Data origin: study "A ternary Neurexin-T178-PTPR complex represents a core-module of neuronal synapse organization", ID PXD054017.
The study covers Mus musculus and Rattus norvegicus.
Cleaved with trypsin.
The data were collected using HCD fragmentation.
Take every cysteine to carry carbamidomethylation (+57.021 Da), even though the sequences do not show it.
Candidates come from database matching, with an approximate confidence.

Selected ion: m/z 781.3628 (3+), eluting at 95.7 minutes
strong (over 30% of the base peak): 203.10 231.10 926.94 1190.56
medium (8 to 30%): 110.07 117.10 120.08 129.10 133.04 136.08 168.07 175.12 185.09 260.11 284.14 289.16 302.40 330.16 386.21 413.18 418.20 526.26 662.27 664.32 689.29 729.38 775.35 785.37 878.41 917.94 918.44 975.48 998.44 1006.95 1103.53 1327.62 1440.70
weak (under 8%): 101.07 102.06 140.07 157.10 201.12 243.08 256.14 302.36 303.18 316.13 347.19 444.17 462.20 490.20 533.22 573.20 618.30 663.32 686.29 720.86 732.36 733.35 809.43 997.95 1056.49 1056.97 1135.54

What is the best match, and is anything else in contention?
TEVCPWEIHSQSLLEDENR
ID confidence: firm
Close rivals: none found

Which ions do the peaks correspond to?
| m/z | ion |
|---|---|
| 101.07 | imm(Q) |
| 102.06 | imm(E) |
| 110.07 | imm(H) |
| 133.04 | imm(C(cam)) |
| 175.12 | y1 |
| 201.12 | int(SL) |
| 203.10 | a2 |
| 231.10 | b2 |
| 256.14 | int(PW-CO) |
| 260.11 | int(VC) |
| 284.14 | int(PW) |
| 289.16 | y2 |
| 316.13 | int(WE) |
| 330.16 | b3 |
| 413.18 | int(PWE) |
| 418.20 | y3 |
| 444.17 | int(CPW) |
| 462.20 | a4 |
| 490.20 | b4 |
| 526.26 | int(PWEI) |
| 573.20 | int(CPWE) |
| 662.27 | y5 |
| 663.32 | int(PWEIH) |
| 664.32 | y11(2+) |
| 720.86 | y12(2+) |
| 775.35 | y6 |
| 785.37 | y13(2+) |
| 878.41 | y14(2+) |
| 917.94 | y15-H2O(2+) |
| 918.44 | y15-NH3(2+) |
| 926.94 | y15(2+) |
| 975.48 | y8 |
| 997.95 | y16-H2O(2+) |
| 998.44 | y16-NH3(2+) |
| 1006.95 | y16(2+) |
| 1056.49 | y17(2+) |
| 1056.97 | y17(2+) iso1 |
| 1103.53 | y9 |
| 1190.56 | y10 |
| 1327.62 | y11 |
| 1440.70 | y12 |

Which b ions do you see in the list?
b2, b3 and b4.

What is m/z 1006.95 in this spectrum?
The signal at m/z 1006.95 is annotated y16(2+): the last 16 residues (CPWEIHSQSLLEDENR), charge 2+.

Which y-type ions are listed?
y1, y2, y3, y5, y6, y8, y9, y10, y11, y12, y13, y14, y15, y16 and y17.

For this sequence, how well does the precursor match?
The theoretical m/z is 781.3621, which gives an error of +0.9 ppm.